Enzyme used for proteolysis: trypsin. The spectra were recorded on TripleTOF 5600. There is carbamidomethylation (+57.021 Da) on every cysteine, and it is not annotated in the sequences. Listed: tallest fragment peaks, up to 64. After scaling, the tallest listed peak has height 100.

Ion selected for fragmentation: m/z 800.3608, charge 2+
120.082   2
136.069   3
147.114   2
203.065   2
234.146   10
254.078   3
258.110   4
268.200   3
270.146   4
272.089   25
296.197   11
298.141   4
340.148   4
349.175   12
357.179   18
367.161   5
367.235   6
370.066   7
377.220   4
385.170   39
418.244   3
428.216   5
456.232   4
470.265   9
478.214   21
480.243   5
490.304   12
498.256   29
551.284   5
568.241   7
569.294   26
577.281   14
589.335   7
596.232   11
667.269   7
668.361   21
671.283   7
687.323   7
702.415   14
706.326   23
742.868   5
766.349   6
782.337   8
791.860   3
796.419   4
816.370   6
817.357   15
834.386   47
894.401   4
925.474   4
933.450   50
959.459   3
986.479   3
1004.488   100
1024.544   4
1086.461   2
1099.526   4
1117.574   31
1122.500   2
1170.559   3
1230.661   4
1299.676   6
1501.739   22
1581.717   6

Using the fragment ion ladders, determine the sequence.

For precursor m/z 800.3608 and charge 2+: neutral mass 1598.707 Da.

y ions, from the C-terminus, starting at water plus a proton (19.018):
y1 147.114: +128.096 = K
y2 234.146: +87.032 = S
y3 349.175: +115.029 = D
y4 478.214: +129.039 = E
y5 577.281: +99.067 = V
y6 706.326: +129.045 = E
y7 834.386: +128.060 = Q
y8 933.450: +99.064 = V
y9 1004.488: +71.038 = A
y10 1117.574: +113.086 = L/I
y11 1230.661: +113.087 = L/I
From the last y ion up to MH+: 369.05 = a gap, not read here

b series | from N-terminus | start H+ (1.007):
b2 203.065: +202.058 = a gap, perhaps A + M, or D + S
b3 370.066: +167.001 = S(+79.97)
b5 596.232: +226.166 = maybe L/I + L/I
b6 667.269: +71.037 = A
b7 766.349: +99.080 = V
b8 894.401: +128.052 = Q
b10 1122.500: +228.099 = a gap, perhaps D + L/I, or E + V, or M + P, or N + N

Putting the steps together: (202.058 Da)S[Phospho]LLAVQEVEDSK. This is not a full sequence. Mass does not tell L from I, so L stands for either.

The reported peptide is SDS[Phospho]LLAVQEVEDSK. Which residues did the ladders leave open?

SD weighs 202.059, for the gap of 202.058.
The peptide's calculated mass is 1598.708 Da.

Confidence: probable, 95%
Peak labels: y1 147.114, b2 203.065, y2 234.146, internal-QE 258.110, b3-H3PO4 272.089, y3 349.175, internal-VQE 357.179, b3 370.066, b4-H3PO4 385.170, internal-AVQE 428.216, y4 478.214, b5-H3PO4 498.256, a5 568.241, b6-H3PO4 569.294, y5 577.281, b5 596.232, b6 667.269, b7-H3PO4 668.361, y6 706.326, b7 766.349, p-NH3++ 791.860, b8-H3PO4 796.419, y7-H2O 816.370, y7-NH3 817.357, y7 834.386, b8 894.401, b9-H3PO4 925.474, y8 933.450, y9-H2O 986.479, y9 1004.488, b10-H3PO4 1024.544, y10 1117.574, b10 1122.500, y11 1230.661, y12-H3PO4 1299.676